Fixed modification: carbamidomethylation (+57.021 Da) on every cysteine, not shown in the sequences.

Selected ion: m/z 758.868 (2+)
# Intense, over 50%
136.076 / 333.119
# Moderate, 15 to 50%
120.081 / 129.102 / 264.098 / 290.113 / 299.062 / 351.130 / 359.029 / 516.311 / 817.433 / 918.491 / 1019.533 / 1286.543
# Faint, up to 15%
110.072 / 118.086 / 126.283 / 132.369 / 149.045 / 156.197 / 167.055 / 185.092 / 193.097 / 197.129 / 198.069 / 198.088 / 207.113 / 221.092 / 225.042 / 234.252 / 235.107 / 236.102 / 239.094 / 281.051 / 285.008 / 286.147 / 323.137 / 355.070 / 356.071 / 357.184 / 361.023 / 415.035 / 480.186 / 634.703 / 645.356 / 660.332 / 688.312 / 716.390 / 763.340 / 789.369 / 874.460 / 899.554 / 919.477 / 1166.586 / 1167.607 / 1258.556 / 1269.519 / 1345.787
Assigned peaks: [(118.086, "y1 +V"), (516.311, "y4 +REI"), (645.356, "y5 +E"), (716.390, "y6 +A"), (817.433, "y7 +T"), (918.491, "y8 +T"), (1019.533, "y9 +T"), (1166.586, "y10 +F"), (264.098, "b2 +[Carbamyl]-GY"), (351.130, "b3 +S"), (1286.543, "b11"), (333.119, "b3-H2O"), (480.186, "b4-H2O"), (1269.519, "b11-NH3"), (236.102, "a2"), (323.137, "a3"), (207.113, "internal-SF-CO"), (235.107, "internal-SF"), (357.184, "internal-AER"), (120.081, "immonium F"), (136.076, "immonium Y")]
Top hit: [Carbamyl]-GYSFTTTAEREIV
Probability correct: 99%
Explained intensity: 63%
Measured neutral mass: 1515.721 Da

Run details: Sample origin: Homo sapiens. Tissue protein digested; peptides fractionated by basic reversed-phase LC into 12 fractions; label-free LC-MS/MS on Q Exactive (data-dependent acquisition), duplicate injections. Sample conditions: material: lung tissue; clinical group: lung squamous cell carcinoma tumor; method: label-free LC-MS/MS, Q Exactive, basic reversed-phase fractionation; fraction: bRPLC fraction 08. Fragmentation used: HCD.